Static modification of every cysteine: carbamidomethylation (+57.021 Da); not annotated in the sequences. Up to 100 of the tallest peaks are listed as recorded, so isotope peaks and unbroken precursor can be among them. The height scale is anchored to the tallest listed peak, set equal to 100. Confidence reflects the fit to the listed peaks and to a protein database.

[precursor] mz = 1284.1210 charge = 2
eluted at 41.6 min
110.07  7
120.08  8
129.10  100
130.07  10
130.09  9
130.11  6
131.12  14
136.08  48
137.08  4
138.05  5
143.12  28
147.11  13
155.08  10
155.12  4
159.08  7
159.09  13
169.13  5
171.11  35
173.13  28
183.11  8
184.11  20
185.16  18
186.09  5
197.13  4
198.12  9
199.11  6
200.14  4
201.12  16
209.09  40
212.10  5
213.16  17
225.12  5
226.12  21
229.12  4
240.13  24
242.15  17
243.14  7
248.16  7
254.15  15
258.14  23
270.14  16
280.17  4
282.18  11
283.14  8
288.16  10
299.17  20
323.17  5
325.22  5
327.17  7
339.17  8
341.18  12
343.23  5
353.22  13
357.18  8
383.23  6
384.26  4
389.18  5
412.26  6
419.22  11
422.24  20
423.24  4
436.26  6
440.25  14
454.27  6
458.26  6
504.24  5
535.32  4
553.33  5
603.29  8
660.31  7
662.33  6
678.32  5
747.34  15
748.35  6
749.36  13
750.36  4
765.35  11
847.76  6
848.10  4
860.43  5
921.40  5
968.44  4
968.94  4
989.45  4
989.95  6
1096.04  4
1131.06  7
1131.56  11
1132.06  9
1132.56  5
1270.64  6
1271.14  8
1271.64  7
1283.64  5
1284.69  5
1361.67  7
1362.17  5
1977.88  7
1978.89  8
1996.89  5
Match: ASISLPTSCASAGTQCLISGWGNTK [0.90]
PTMs: only the fixed ones; Molecular formula: C107H175N31O38S2; Calculated mass: 2566.2156 Da; Error: +4.6 ppm; Share of listed intensity explained: 21%; Source protein: Serine protease 1 (PRSS1, P00760); Residues: 124-148; Taxon: Bos taurus; Observed mass: 2566.227 Da; Specificity: one end was not made by the enzyme
Annotation:
y1-H2O: 129.10
y1-NH3: 130.09
y1-H2O iso1: 130.11
y1: 147.11
b2: 159.08
imm. W: 159.09
y2: 248.16
b3-H2O: 254.15
b4-H2O: 341.18
y4: 419.22
b5-H2O: 454.27
y6: 662.33
y7: 749.36
y7 iso1: 750.36

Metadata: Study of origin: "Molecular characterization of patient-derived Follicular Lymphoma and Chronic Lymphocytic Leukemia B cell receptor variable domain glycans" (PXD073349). Derived from Homo sapiens. The study characterises N-glycans occupying variable domain glycosylation sites of B cell receptors from patient-derived follicular lymphoma tumours, with chronic lymphocytic leukemia B cell clones as comparators. Immunoglobulins (IgG and IgM BCRs) were separated on gels and bands were digested and analysed by glycopeptide LC-MS; molecular dynamics relates glycan processing to site accessibility. The enzyme used for digestion was trypsin. The data come from Orbitrap Exploris 480.